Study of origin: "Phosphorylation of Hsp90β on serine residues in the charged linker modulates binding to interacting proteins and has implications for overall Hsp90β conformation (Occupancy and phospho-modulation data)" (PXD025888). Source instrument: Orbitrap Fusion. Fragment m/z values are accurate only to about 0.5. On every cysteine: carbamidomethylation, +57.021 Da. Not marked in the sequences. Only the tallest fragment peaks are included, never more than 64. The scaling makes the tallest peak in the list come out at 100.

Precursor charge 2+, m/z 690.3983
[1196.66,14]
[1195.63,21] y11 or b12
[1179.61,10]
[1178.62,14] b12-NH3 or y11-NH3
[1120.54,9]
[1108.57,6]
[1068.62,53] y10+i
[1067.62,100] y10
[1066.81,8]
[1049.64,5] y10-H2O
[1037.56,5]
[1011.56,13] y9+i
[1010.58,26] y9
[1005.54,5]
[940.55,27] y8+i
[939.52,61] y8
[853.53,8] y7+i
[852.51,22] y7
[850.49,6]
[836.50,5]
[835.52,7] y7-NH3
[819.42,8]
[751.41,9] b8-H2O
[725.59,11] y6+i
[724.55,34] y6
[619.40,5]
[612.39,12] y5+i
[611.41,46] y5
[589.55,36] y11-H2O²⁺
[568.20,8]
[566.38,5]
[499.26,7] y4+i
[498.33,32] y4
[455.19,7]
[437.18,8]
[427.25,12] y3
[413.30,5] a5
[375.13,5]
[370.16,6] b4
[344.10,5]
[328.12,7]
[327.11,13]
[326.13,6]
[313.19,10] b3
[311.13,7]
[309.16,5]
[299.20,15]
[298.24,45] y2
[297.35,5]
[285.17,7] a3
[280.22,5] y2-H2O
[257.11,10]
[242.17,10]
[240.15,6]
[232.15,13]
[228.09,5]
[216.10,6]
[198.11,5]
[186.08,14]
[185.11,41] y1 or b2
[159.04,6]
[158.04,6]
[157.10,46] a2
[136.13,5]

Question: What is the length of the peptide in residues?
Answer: Peptide length = 13 residues.

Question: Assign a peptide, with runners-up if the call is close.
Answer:
  ALQGASQIIAEIR[Label:13C(6)15N(4)] (confident)

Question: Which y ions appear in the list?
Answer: y2, y3, y4, y5, y6, y7, y8, y9 and y10.